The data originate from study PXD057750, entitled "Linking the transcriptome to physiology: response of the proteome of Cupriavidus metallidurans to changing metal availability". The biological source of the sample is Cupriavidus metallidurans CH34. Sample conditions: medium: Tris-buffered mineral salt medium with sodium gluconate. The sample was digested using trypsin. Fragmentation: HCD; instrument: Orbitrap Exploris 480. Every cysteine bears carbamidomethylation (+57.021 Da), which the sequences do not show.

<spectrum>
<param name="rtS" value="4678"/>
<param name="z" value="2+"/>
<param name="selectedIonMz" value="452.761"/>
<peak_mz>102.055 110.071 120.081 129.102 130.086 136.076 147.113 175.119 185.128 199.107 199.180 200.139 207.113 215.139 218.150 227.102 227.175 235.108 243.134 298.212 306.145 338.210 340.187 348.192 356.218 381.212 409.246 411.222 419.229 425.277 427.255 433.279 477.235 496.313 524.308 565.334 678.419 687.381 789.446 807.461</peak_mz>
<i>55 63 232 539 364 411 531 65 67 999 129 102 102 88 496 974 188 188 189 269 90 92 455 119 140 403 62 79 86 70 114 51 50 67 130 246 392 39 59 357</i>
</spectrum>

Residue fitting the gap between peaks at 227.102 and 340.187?
Spacing 113.085 -> leucine or isoleucine (L/I), residue mass 113.084.

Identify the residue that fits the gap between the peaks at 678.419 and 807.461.
gap=129.042; residue=glutamate (E); residue mass=129.043

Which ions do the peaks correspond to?
102.055 imm(E), 129.102 y1-H2O, 130.086 y1-NH3, 136.076 imm(Y), 147.113 y1, 185.128 int. IA, 199.107 a2, 199.180 int. LI-CO, 200.139 y2-H2O, 207.113 int. AY-CO, 215.139 int. EL-CO, 218.150 y2, 227.102 b2, 227.175 int. LI, 235.108 int. AY, 243.134 int. EL, 298.212 int. LIA, 306.145 int. AYA, 338.210 int. ELI-H2O, 340.187 b3, 348.192 int. IAY, 356.218 int. ELI, 381.212 y3, 419.229 int. IAYA, 427.255 int. ELIA, 496.313 a5, 524.308 b5, 565.334 y5, 678.419 y6, 789.446 y7-H2O, 807.461 y7

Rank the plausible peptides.
PELIAYAK 0.99

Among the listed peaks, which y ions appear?
y1, y2, y3, y5, y6 and y7.